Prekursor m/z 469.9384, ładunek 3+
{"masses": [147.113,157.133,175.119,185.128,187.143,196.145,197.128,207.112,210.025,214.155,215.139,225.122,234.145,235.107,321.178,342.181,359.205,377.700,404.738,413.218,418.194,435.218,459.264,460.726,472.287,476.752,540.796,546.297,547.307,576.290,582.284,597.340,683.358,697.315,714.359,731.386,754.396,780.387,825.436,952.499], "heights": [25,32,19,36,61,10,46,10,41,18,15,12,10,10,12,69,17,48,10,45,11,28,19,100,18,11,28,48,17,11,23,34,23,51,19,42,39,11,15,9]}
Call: TLLKNEHIQVGR
Conf.: highly likely
Elemental formula: C61H106N20O18 | Calculated mass: 1406.7994 Da | Cleavages seen: 5 of 11 | Neutral mass: 1406.793 Da | Order not fixed by the main ion series: T1-L2, N5-I8, Q9-G11
Labelled peaks: 187.143 (a2), 197.128 (b2-H2O), 597.340 (y10^2+), 540.796 (y9^2+), 459.264 (y4), 175.119 (y1), 215.139 (b2), 476.752 (y8^2+), 952.499 (y8)
Another precursor seems to contribute: QLDFNSSK/2 at m/z 469.73, with 147.113 (y1), 234.145 (y2), 321.178 (y3), 435.218 (y4), 582.284 (y5), 697.315 (y6)

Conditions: The sample was taken from Cricetulus griseus. Proteins were digested with trypsin. MS/MS on Orbitrap Eclipse, fragmentation by HCD.